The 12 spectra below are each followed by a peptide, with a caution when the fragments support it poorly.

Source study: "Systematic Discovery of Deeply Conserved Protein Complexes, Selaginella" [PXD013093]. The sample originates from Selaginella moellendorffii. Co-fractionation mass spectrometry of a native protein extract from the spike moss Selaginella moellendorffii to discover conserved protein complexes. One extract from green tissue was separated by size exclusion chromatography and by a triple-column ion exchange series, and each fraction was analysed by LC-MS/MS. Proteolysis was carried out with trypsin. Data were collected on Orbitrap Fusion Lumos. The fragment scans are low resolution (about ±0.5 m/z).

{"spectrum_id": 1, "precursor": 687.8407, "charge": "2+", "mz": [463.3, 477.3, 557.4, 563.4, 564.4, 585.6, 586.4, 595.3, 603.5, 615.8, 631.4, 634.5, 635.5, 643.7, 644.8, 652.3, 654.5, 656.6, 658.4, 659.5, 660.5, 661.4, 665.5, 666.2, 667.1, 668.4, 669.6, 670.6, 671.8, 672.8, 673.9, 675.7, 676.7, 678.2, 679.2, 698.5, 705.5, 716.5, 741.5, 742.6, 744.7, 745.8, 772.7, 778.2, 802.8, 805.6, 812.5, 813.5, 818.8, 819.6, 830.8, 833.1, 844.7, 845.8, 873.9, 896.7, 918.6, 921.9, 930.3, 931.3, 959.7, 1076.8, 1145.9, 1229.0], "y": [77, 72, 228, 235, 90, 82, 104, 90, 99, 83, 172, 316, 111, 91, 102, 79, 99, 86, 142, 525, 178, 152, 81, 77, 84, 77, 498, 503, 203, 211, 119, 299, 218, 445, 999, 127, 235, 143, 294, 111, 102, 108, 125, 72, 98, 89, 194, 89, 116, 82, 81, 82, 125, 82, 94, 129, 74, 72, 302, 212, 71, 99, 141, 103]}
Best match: [Acetyl]-GAVSEAIAADTAEK
Estimated probability: 90%
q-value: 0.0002
Fragment matches: {"679.2": "parent-H2O²⁺", "670.6": "b7", "634.5": "y6", "741.5": "b8", "705.5": "y7", "563.4": "y5", "557.4": "b6", "812.5": "b9", "742.6": "b8 iso1", "635.5": "y6 iso1", "564.4": "y5 iso1", "813.5": "b9 iso1", "652.3": "b7-H2O"}

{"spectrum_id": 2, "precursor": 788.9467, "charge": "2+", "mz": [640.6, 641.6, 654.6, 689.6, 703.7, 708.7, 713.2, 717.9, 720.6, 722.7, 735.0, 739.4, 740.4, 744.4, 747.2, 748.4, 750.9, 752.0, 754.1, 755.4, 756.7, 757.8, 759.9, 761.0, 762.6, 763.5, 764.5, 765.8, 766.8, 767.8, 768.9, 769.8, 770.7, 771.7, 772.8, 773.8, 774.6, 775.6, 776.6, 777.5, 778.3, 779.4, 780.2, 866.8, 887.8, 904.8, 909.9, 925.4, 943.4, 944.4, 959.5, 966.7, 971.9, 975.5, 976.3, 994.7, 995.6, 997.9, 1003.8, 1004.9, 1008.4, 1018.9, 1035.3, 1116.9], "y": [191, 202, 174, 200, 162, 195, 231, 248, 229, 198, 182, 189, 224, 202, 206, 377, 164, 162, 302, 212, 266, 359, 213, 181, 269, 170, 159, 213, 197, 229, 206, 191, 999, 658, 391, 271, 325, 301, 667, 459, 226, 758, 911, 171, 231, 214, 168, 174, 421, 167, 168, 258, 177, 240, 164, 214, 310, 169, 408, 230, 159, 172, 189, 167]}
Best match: AAGFNLVQSFGPLKK
Estimated probability: 98%
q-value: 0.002
Fragment matches: {"780.2": "parent-H2O²⁺", "776.6": "y7", "1003.8": "y9", "1004.9": "y9 iso1", "689.6": "y6 or y12²⁺"}

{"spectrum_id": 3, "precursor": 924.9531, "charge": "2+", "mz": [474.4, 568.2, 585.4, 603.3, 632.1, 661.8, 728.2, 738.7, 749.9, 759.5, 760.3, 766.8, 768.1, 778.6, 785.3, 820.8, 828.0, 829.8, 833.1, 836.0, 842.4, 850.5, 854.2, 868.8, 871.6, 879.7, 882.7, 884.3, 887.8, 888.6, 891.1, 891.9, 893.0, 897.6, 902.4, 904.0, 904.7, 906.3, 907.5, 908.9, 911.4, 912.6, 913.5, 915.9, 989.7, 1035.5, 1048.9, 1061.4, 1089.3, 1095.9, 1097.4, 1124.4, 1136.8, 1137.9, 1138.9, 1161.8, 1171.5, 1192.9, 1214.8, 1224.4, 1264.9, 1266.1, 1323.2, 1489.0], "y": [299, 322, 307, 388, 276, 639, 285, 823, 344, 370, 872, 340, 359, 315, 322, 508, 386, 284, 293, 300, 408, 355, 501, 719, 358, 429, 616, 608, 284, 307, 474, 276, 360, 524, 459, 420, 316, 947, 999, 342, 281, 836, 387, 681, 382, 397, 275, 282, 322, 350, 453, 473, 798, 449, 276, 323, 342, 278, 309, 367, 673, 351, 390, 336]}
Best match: DLENLQFGDLTEIGER
Estimated probability: 90%
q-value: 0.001
Fragment matches: {"1136.8": "y10", "915.9": "parent-H2O²⁺", "1137.9": "y10 iso1", "842.4": "b7-H2O", "603.3": "y5", "989.7": "y9", "585.4": "b5", "474.4": "y4"}

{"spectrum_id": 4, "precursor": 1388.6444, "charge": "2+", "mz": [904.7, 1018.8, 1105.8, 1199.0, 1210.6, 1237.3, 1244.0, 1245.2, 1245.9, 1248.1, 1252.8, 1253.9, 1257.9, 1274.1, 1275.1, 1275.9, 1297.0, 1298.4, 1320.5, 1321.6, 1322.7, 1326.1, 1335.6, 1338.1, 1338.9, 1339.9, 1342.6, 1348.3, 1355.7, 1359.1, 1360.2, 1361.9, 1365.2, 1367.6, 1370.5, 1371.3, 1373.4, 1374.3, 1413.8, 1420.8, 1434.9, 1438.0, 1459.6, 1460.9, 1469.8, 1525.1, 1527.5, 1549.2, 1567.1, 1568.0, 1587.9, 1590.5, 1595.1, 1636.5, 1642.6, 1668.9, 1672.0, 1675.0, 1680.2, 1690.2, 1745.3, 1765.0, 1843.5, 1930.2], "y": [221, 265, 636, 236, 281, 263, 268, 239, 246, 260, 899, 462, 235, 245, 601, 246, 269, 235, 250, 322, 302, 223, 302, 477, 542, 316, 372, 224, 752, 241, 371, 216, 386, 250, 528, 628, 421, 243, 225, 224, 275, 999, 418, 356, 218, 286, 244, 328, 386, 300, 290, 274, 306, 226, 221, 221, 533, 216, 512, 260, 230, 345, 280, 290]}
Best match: NILM[Oxidation]LMDSYLEGQFSNDDGTELVR
Estimated probability: 50%
Alternative assignments: NILMLM[Oxidation]DSYLEGQFSNDDGTELVR [40%]
Fragment matches under the best match: {"1438.0": "y13", "1252.8": "y11", "1105.8": "y10", "1672.0": "b14", "1680.2": "y15", "1253.9": "y11 iso1", "1567.1": "y14", "1568.0": "y14 iso1", "1930.2": "y17", "1525.1": "b13", "1018.8": "y9", "904.7": "y8"}

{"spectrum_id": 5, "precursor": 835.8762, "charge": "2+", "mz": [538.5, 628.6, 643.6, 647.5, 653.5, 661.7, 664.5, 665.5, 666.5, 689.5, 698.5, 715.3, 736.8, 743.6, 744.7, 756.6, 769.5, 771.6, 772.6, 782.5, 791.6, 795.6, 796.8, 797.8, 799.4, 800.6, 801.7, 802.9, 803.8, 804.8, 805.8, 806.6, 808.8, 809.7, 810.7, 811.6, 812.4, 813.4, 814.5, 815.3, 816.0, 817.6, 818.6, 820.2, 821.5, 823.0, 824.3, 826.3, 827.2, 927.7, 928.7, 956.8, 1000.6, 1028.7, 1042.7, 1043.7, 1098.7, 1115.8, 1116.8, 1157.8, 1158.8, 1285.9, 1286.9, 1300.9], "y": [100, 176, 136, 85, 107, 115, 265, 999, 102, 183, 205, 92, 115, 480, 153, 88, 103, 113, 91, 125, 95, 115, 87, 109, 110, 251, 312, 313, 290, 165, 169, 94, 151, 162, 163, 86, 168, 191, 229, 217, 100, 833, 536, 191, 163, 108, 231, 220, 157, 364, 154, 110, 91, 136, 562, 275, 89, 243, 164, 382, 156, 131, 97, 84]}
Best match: ELQNASNNFNYDNK
Estimated probability: 90%
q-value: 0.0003
Fragment matches: {"771.6": "y13²⁺"}

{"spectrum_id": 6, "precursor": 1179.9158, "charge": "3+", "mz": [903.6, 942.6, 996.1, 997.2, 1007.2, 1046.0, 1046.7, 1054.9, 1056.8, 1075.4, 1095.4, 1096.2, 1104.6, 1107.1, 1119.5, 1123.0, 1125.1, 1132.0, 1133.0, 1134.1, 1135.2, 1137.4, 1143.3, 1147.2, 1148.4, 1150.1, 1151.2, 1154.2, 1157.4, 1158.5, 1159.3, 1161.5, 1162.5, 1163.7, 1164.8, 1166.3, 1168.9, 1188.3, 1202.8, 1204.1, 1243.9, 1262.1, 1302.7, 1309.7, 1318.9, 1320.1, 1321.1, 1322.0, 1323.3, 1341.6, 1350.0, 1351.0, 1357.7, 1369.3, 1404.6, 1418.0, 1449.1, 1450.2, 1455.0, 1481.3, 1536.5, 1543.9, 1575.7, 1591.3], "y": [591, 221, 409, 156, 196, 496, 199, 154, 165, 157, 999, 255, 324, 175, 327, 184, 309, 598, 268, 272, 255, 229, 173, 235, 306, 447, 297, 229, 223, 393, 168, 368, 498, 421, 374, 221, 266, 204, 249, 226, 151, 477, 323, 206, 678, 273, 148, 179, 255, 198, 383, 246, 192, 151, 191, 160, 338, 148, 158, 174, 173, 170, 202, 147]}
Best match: VESGTGTVGISDHAQHELGDVVFADLPEVGSSVTK
Estimated probability: 90%
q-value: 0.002
Fragment matches: {"1095.4": "b22²⁺", "1132.0": "y11", "903.6": "y9", "1046.0": "b21²⁺", "1262.1": "b25²⁺", "1150.1": "y22²⁺", "996.1": "b20²⁺", "1350.0": "y13", "1449.1": "y14", "1133.0": "y11 iso1", "1168.9": "b23²⁺", "1202.8": "y12", "1351.0": "y13 iso1", "1404.6": "y27²⁺", "1450.2": "y14 iso1"}

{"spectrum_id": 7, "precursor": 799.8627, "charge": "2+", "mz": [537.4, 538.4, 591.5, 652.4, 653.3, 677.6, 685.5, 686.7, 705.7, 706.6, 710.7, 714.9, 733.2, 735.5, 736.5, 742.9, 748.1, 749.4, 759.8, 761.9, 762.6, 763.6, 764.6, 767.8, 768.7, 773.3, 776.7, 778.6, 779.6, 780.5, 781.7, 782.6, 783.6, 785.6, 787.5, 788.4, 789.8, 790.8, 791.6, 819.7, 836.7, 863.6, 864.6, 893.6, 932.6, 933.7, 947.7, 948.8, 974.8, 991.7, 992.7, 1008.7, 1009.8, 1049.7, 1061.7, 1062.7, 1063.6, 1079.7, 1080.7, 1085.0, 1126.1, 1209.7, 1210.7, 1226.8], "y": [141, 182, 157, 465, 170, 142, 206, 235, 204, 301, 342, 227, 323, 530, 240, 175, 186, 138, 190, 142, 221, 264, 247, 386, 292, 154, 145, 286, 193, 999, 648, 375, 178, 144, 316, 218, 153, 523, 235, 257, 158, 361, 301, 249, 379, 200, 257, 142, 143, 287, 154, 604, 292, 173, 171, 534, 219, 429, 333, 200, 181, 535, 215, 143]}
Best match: AVSDFADIQNSEM[Oxidation]R
Estimated probability: 99%
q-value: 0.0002
Fragment matches: {"780.5": "y6", "781.7": "y6 iso1", "1008.7": "y8", "790.8": "parent-H2O²⁺", "652.4": "y5", "1079.7": "y9", "1080.7": "y9 iso1", "706.6": "b7", "1009.8": "y8 iso1", "819.7": "b8", "947.7": "b9", "893.6": "y7", "538.4": "y4", "1061.7": "b10", "653.3": "y5 iso1", "591.5": "b6", "1226.8": "y10", "948.8": "b9 iso1"}

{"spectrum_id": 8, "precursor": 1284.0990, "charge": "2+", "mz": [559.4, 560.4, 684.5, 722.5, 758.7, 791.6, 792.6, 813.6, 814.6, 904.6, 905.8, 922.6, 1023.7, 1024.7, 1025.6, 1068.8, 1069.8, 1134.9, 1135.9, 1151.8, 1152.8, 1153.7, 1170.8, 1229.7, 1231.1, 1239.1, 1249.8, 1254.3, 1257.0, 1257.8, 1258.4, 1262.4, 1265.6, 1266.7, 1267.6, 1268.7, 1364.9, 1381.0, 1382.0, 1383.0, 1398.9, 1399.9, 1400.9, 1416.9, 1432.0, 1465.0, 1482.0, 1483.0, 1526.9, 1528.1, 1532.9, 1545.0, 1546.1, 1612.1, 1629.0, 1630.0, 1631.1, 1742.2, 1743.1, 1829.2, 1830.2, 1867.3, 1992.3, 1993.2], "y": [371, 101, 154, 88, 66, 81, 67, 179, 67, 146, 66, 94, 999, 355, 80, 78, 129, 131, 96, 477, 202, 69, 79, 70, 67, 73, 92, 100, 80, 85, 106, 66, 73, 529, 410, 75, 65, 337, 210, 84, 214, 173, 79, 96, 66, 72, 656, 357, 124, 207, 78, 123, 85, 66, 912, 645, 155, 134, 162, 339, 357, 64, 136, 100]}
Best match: QGLNYYSIFTNDQPIESYMAGR
Estimated probability: 99%
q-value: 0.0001
Fragment matches: {"1023.7": "y9", "1629.0": "y14", "1482.0": "y13", "1630.0": "y14 iso1", "1266.7": "y11", "1151.8": "y10", "1267.6": "y11 iso1", "559.4": "b5-NH3", "1830.2": "y16 iso1", "1483.0": "y13 iso1", "1024.7": "y9 iso1", "1829.2": "y16", "1381.0": "y12", "1398.9": "b12-H2O", "1382.0": "y12 iso1", "1528.1": "b13-NH3", "1152.8": "y10 iso1", "813.6": "y7", "1743.1": "y15 iso1", "684.5": "y6", "1992.3": "y17", "1742.2": "y15", "1134.9": "y10-NH3", "1069.8": "b9-NH3", "1526.9": "b13-H2O", "1545.0": "b13", "560.4": "b5-NH3 iso1", "1993.2": "y17 iso1", "1416.9": "b12", "1135.9": "y10-NH3 iso1", "922.6": "b8-NH3", "1249.8": "y11-NH3", "722.5": "b6-NH3", "1546.1": "b13 iso1", "1170.8": "b10-NH3", "1068.8": "b9-H2O", "1465.0": "y13-NH3", "814.6": "y7 iso1", "1612.1": "y14-NH3", "1867.3": "b16-NH3"}

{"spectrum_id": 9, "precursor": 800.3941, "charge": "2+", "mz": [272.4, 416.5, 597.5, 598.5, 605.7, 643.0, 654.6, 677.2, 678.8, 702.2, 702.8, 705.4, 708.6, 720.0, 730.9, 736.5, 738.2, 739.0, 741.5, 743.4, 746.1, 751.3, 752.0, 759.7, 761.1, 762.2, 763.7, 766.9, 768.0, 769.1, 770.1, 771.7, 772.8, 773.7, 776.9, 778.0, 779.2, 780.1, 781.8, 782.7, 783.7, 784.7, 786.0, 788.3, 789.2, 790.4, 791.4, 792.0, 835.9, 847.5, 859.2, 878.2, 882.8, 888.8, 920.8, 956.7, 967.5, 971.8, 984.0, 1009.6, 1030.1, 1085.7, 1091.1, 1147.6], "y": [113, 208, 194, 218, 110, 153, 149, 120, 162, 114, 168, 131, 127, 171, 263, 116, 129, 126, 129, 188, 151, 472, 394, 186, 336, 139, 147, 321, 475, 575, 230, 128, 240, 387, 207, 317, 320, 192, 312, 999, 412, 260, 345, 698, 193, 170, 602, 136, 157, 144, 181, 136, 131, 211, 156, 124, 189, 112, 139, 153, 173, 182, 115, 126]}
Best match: MLAAGAEHTAAVTDGGK
Estimated probability: 90%
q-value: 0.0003
Fragment matches: {"791.4": "parent-H2O²⁺", "643.0": "y14²⁺"}

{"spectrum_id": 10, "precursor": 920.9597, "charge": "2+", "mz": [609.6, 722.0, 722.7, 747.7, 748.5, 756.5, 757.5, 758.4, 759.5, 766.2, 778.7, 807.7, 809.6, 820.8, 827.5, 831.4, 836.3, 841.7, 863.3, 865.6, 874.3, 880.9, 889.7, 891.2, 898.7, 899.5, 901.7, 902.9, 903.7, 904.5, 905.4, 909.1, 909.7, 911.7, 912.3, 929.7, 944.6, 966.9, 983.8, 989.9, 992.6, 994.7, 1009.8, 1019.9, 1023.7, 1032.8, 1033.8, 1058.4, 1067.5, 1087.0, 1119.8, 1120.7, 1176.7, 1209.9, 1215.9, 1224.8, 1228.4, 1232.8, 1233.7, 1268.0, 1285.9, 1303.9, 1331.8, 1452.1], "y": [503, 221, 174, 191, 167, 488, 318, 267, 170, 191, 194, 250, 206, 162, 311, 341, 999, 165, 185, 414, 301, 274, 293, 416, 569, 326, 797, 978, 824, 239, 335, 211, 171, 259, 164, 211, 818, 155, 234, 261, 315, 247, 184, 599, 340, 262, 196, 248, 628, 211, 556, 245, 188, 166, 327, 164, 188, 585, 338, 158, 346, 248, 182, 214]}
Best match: GLPLEVISEFFAM[Oxidation]TDR
Estimated probability: 99%
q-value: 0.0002
Fragment matches: {"836.3": "y14²⁺", "903.7": "y7", "1232.8": "y10", "1119.8": "y9", "609.6": "b6 or y5", "756.5": "y6", "1285.9": "b12-H2O", "1233.7": "y10 iso1", "1032.8": "y8", "1303.9": "b12", "1120.7": "y9 iso1", "904.5": "y7 iso1", "809.6": "b8", "1033.8": "y8 iso1", "1331.8": "y11", "722.7": "b7", "912.3": "parent-H2O²⁺"}

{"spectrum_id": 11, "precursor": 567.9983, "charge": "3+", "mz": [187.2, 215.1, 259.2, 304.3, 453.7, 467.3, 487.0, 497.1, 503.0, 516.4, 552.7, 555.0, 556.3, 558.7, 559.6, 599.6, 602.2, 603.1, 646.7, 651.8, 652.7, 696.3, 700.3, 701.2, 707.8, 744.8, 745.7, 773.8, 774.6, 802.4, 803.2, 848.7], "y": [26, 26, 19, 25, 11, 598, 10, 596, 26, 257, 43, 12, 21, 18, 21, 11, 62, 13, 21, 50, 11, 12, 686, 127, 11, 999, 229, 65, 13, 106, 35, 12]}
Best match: VGFPVVVRPSYVLGGR
Estimated probability: 99%
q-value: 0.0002
Fragment matches: {"700.3": "y13²⁺", "467.3": "y13³⁺ or b9-H2O²⁺", "516.4": "y14³⁺", "802.4": "y15²⁺", "773.8": "y14²⁺", "602.2": "y11²⁺", "651.8": "y12²⁺", "552.7": "y10²⁺", "215.1": "y2-NH3", "503.0": "y9²⁺", "304.3": "b3"}

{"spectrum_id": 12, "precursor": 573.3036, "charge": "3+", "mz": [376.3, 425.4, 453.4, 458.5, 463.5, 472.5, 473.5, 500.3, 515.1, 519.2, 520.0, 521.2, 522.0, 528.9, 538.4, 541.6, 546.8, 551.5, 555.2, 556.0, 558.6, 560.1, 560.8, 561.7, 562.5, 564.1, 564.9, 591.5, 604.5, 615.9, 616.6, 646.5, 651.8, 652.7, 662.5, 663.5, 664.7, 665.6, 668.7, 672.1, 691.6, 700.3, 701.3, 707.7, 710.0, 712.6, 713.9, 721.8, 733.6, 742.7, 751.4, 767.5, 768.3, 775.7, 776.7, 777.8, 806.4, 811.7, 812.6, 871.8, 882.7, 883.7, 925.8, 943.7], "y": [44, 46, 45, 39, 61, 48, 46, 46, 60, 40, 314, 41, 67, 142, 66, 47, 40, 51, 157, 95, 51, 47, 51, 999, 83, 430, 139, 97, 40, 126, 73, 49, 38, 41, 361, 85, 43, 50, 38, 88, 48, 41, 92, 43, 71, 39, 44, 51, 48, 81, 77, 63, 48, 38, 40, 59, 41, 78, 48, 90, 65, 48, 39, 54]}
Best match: QELVDSLGTIAQSGTAK
Estimated probability: 90%
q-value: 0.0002
Fragment matches: {"564.1": "b11²⁺", "662.5": "y7", "520.0": "b10-H2O²⁺", "528.9": "b10²⁺", "615.9": "y13-H2O²⁺", "591.5": "y6", "672.1": "b13²⁺", "663.5": "y7 iso1", "943.7": "b9", "376.3": "y4", "775.7": "y8"}